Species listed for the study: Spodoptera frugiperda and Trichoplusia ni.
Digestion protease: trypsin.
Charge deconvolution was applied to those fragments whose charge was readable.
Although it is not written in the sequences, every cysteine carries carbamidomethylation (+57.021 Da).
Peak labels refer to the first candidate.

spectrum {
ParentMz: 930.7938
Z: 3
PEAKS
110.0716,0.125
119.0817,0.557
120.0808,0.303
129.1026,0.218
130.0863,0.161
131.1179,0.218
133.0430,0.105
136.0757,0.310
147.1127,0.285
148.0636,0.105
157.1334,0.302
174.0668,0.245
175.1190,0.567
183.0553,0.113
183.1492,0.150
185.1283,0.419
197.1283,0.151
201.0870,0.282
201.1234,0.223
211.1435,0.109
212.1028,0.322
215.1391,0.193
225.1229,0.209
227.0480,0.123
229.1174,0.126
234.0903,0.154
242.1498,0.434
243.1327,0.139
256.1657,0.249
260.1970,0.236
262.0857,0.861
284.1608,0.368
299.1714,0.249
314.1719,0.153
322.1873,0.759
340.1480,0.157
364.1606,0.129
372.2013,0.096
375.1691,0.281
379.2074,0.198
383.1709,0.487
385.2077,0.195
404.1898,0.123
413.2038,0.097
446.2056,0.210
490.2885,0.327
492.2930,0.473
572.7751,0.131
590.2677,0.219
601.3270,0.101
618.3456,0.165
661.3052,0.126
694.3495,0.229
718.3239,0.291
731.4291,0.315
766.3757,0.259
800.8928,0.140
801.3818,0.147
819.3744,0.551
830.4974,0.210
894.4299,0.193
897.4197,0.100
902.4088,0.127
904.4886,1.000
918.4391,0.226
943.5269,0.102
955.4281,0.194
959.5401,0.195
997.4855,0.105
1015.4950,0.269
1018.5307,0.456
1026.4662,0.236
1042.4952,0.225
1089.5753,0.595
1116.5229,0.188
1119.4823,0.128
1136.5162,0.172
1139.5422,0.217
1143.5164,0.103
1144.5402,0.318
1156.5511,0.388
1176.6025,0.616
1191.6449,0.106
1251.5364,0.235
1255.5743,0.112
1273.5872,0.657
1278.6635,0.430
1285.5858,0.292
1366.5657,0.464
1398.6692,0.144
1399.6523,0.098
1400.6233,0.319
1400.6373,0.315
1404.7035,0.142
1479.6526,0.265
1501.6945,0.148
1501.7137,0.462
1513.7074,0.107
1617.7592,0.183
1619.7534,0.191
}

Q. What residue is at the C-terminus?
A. Arginine, symbol R.

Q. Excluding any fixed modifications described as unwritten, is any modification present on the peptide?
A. No modifications to list.

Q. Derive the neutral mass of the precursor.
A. Computed: 2789.360 Da. Method: (m/z − 1.00728) × 3.

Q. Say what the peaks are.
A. Imm-F (120.0808), Imm-C(cam) (133.0430), y1 (175.1190), y2 (322.1873), b3 (372.2013), y3 (379.2074), internal-PISD (413.2038), y4 (492.2930), b10++ (572.7751), y6 (694.3495), b8 (902.4088), y8 (904.4886), b9-H2O (997.4855), b9 (1015.4950), y9 (1018.5307), y10 (1089.5753), b10 (1144.5402), y11 (1176.6025), b11-H2O (1255.5743), b11 (1273.5872), y13 (1404.7035), b13 (1501.6945)

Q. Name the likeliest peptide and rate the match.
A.
  TNRPACTTLEELDISANPISDIGFR [confident]

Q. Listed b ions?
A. b3, b8, b9, b10, b11 and b13.

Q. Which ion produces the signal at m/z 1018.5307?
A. m/z 1018.5307 is due to y9, that is, the last 9 residues (NPISDIGFR), charge 1+.